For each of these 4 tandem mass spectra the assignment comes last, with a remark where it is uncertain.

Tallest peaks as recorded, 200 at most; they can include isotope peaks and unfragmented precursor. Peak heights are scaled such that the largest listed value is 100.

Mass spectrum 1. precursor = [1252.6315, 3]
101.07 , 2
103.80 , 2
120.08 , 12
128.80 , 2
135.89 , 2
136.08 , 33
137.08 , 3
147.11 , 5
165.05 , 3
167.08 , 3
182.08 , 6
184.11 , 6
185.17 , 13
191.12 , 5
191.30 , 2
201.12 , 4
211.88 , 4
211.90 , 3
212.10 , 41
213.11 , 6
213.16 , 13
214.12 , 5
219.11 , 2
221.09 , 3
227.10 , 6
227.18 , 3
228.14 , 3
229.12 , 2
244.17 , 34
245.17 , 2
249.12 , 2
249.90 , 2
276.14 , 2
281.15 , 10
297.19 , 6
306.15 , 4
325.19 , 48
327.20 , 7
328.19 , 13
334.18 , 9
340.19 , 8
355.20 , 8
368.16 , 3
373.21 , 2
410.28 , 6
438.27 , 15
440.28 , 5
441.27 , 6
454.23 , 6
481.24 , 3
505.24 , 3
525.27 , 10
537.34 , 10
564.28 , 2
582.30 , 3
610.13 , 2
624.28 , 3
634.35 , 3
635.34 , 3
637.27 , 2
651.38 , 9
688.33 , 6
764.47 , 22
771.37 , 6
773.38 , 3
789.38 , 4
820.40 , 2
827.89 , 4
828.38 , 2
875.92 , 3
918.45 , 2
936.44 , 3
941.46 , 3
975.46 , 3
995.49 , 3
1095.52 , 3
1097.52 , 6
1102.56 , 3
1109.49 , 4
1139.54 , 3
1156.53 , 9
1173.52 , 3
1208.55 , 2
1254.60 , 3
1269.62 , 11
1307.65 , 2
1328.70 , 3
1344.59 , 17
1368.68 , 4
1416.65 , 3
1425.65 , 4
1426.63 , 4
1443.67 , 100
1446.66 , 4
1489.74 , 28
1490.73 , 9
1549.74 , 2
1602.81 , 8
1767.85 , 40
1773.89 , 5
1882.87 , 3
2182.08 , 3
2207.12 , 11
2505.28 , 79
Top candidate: AFQGTMLAHTDGNVPNLIVNIPELNAYTFGYLVY
Confidence: 0.90
Mods: none
Bonds covered: 11 of 33
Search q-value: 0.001
Termini: one end was not made by the enzyme
Order not fixed by the main ion series: A1-F2, Q3-T5, M6-A8, H9-D11, G12-N13, P15-N16, I18-I21, P22-L32
Fragment annotation: 101.07 = Q immonium; 120.08 = F immonium; 136.08 = Y immonium; 137.08 = Y immonium isotope; 182.08 = y1; 191.12 = a2; 219.11 = b2; 281.15 = y2; 306.15 = TFG internal; 325.19 = PNL internal; 327.20 = IVN internal; 334.18 = GYL internal; 340.19 = IPE internal; 368.16 = FGY internal; 438.27 = PNLI internal; 440.28 = NLIV internal; 454.23 = NIPE internal; 481.24 = FGYL internal; 505.24 = b5; 525.27 = PELNA internal; 537.34 = PNLIV internal; 651.38 = PNLIVN internal; 688.33 = PELNAY internal; 820.40 = b8; 827.89 = b16 2+; 875.92 = b17-NH3 2+; 1173.52 = b11; 1344.59 = b13; 1425.65 = b14-H2O; 1426.63 = b14-NH3; 1443.67 = b14; 1489.74 = b28-NH3 2+; 1549.74 = y13; 1767.85 = b17; 2207.12 = b21

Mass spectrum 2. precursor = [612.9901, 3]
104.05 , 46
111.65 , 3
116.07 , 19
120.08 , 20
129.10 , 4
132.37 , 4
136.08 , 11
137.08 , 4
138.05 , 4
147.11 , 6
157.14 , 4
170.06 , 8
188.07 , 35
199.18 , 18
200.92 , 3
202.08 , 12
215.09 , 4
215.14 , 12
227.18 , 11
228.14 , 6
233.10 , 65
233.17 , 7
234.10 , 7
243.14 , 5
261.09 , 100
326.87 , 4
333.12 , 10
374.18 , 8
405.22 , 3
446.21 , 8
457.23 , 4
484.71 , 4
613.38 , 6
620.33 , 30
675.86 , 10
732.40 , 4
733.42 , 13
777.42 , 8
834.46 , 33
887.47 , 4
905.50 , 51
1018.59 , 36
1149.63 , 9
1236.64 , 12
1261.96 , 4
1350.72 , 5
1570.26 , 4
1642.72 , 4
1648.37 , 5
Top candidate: MEILNSMLATLSE(me)SRK
Confidence: 0.55
Alternatives: MEILNSMLATLSESR(me)K (confidence 0.30); something unlisted (confidence 0.15)
Localization is not certain.
Fragment annotation, taking the likeliest candidate: 104.05 = M immonium; 129.10 = y1-H2O; 147.11 = y1; 199.18 = IL-CO internal; 202.08 = NS internal; 215.14 = TL internal; 227.18 = IL internal; 228.14 = LN internal; 233.10 = a2; 234.10 = a2 isotope; 243.14 = EI internal; 261.09 = b2; 333.12 = NSM internal; 374.18 = b3; 446.21 = LNSM internal; 620.33 = y5; 675.86 = y12 2+; 732.40 = y13 2+; 733.42 = y6; 834.46 = y7; 905.50 = y8; 1018.59 = y9; 1149.63 = y10; 1350.72 = y12

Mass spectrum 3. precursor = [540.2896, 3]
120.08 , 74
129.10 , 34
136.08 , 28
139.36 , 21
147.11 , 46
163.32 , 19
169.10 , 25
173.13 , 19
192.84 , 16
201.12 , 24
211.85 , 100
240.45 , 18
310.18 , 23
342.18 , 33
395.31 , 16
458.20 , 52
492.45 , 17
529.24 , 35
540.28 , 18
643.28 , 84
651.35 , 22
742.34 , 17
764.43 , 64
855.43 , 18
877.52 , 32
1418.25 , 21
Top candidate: RDAN(deam)ANVILNNLYK
Confidence: 0.95
Mods: deamidation on N4
Bonds covered: 7 of 13
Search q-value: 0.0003
Order not fixed by the main ion series: R1-A5, N10-L12
Fragment annotation: 129.10 = y1-H2O; 136.08 = Y immonium; 147.11 = y1; 310.18 = y2; 342.18 = LNN internal; 529.24 = b5; 643.28 = b6; 651.35 = y5; 742.34 = b7; 764.43 = y6; 855.43 = b8; 877.52 = y7

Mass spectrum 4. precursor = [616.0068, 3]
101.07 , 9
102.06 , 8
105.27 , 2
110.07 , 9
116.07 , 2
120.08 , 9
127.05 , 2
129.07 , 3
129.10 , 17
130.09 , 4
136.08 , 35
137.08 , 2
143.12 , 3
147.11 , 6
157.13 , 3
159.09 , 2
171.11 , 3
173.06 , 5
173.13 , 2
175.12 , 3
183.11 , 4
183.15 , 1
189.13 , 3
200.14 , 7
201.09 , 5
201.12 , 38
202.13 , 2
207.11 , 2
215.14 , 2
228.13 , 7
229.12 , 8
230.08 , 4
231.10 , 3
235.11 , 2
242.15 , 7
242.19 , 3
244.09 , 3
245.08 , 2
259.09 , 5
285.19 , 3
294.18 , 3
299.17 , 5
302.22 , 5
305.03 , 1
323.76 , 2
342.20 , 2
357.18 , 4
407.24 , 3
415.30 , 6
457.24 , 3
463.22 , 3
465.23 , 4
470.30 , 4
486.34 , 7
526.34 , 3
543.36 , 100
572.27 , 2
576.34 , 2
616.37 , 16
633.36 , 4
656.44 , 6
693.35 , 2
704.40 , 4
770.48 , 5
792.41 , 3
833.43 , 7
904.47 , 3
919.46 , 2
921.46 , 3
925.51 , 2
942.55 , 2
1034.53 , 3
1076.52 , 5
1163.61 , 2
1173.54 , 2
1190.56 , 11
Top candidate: KLLDYAEAGDNIGALLR(me)
Confidence: 0.90
Mods: methylation on R17
Bonds covered: 13 of 16
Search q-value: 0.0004
Order not fixed by the main ion series: K1-L2, L3-D4, G9-D10
Fragment annotation: 101.07 = AG-CO internal; 102.06 = E immonium; 129.07 = AG internal; 136.08 = Y immonium; 137.08 = Y immonium isotope; 143.12 = IG-CO internal; 171.11 = IG internal; 173.06 = GD internal; 189.13 = y1; 200.14 = NI-CO internal; 201.09 = AE internal; 201.12 = LD-CO internal; 202.13 = LD-CO internal isotope; 207.11 = YA-CO internal; 228.13 = NI internal; 229.12 = LD internal; 230.08 = DN internal; 235.11 = YA internal; 242.15 = IGA internal; 242.19 = b2; 244.09 = AGD internal; 285.19 = y2-NH3; 302.22 = y2; 415.30 = y3; 463.22 = LDYA internal; 470.30 = b4; 486.34 = y4; 526.34 = y5-NH3; 543.36 = y5; 633.36 = b5; 656.44 = y6; 704.40 = b6; 770.48 = y7; 833.43 = b7; 904.47 = b8; 925.51 = y9-NH3; 942.55 = y9; 1076.52 = b10; 1173.54 = b11-NH3; 1190.56 = b11

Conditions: organism=Bacillus subtilis subsp. subtilis str. 168. The digesting enzyme was trypsin. Instrument: Q Exactive.